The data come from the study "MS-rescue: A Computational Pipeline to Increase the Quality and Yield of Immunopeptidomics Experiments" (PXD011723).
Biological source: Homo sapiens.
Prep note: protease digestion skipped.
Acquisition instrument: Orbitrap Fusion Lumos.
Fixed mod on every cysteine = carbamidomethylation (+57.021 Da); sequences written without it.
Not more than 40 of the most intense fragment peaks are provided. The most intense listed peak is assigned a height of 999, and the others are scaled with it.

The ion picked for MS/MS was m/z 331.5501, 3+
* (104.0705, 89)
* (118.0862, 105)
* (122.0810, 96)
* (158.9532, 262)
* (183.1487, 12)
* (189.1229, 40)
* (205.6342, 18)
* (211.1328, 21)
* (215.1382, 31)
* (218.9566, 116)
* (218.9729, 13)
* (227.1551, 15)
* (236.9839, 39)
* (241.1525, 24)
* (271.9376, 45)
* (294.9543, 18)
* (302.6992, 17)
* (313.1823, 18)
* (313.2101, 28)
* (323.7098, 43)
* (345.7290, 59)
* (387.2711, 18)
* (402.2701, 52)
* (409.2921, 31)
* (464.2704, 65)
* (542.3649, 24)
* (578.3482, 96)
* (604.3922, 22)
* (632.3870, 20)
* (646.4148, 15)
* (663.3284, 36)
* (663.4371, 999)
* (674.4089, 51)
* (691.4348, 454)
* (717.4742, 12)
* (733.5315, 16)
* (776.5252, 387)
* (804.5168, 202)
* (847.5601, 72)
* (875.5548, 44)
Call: RPRAPIIAV (firm)
Molecular formula: C45H81N15O10 | Monoisotopic mass: 991.6291 Da | Error: -0.6 ppm | Intensity explained: 69% | Cleavages seen: 6 of 8 | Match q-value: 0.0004 | Protein match: Pyruvate kinase PKM (PKM, P14618) | Residues the ladder does not order: R1-R3
Peak annotations:
118.0862 → y_1+ +V
189.1229 → y_2+ +A
205.6342 → b_3++ +RPR
241.1525 → b_4++ +A
578.3482 → b_5+ +P
691.4348 → b_6+ +I
804.5168 → b_7+ +I
875.5548 → b_8+ +A
464.2704 → b_4-NH3+
674.4089 → b_6-NH3+
663.4371 → a_6+
776.5252 → a_7+
847.5601 → a_8+